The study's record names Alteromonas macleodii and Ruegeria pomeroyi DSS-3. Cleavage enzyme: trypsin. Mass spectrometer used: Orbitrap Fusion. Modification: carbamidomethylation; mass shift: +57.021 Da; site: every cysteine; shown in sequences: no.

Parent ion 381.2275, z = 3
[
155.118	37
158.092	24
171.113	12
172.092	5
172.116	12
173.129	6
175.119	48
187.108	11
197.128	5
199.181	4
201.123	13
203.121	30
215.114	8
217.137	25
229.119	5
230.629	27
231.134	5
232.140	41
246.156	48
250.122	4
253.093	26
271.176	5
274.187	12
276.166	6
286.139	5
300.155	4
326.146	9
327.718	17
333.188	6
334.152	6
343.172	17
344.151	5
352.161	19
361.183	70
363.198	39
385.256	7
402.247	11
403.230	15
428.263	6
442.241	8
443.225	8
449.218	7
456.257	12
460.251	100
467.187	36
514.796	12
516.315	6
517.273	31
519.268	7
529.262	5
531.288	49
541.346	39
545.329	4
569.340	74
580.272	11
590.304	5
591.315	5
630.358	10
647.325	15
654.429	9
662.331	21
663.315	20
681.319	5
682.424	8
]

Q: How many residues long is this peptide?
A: The peptide is 10 residues long.

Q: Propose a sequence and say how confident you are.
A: ILRGEIPSTR 99%

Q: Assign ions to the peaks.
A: 158.092 y1-NH3; 175.119 y1; 199.181 a2; 230.629 y4++; 276.166 y2; 286.139 int. PST; 300.155 int. GEI; 343.172 int. RGE; 363.198 y3; 442.241 y4-H2O; 443.225 y4-NH3; 456.257 int. LRGE; 460.251 y4; 514.796 y9++; 541.346 a5; 569.340 b5; 654.429 a6; 682.424 b6
Probably mixed in: DVHDLTVEGR (3+, m/z 380.86): 232.140 y2; 352.161 b3; 361.183 y3; 467.187 b4; 580.272 b5; 681.319 b6